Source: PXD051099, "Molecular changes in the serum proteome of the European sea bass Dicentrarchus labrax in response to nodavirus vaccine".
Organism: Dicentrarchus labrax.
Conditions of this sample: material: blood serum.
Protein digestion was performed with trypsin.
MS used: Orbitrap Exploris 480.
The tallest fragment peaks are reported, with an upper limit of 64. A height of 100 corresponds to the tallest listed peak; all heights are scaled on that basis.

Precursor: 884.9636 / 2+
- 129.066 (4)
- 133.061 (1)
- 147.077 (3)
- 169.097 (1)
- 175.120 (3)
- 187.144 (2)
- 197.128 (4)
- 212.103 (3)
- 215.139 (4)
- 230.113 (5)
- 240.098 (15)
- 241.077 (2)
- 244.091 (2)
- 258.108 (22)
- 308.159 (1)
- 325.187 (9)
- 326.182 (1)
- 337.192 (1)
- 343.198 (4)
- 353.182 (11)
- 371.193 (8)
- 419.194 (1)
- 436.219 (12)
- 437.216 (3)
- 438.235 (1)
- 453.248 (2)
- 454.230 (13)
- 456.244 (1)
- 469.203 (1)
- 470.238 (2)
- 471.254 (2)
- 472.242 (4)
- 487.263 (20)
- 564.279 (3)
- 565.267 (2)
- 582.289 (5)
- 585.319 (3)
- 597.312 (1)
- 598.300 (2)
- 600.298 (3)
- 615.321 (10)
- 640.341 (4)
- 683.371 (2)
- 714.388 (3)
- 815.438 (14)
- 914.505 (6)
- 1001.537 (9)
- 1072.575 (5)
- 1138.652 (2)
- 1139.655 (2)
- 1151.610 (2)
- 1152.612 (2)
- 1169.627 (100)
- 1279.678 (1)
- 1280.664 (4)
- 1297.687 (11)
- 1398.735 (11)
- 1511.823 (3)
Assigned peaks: 175.120 [y1 +R], 487.263 [y4 +PSQ], 615.321 [y5 +Q], 714.388 [y6 +V], 815.438 [y7 +T], 914.505 [y8 +V], 1001.537 [y9 +S], 1072.575 [y10 +A], 1169.627 [y11 +P], 585.319 [y11++], 1297.687 [y12 +Q], 1398.735 [y13 +T], 1511.823 [y14 +L], 258.108 [b2 +EQ], 371.193 [b3 +L], 472.242 [b4 +T], 600.298 [b5 +Q], 470.238 [y4-NH3], 597.312 [y5-H2O], 598.300 [y5-NH3], 1151.610 [y11-H2O], 1279.678 [y12-H2O], 1280.664 [y12-NH3], 640.341 [y12-H2O++], 240.098 [b2-H2O], 353.182 [b3-H2O], 454.230 [b4-H2O], 582.289 [b5-H2O], 230.113 [a2], 343.198 [a3], 169.097 [internal PA], 187.144 [internal LT-CO], 197.128 [internal LT-H2O], 215.139 [internal LT], 325.187 [internal VQP], 456.244 [internal PASVT], 471.254 [internal QLTQ], 1152.612 [y11-H2O isotope]
Possible sequences: {"EQLTQPASVTVQPSQR": 0.75, "none of these": 0.25}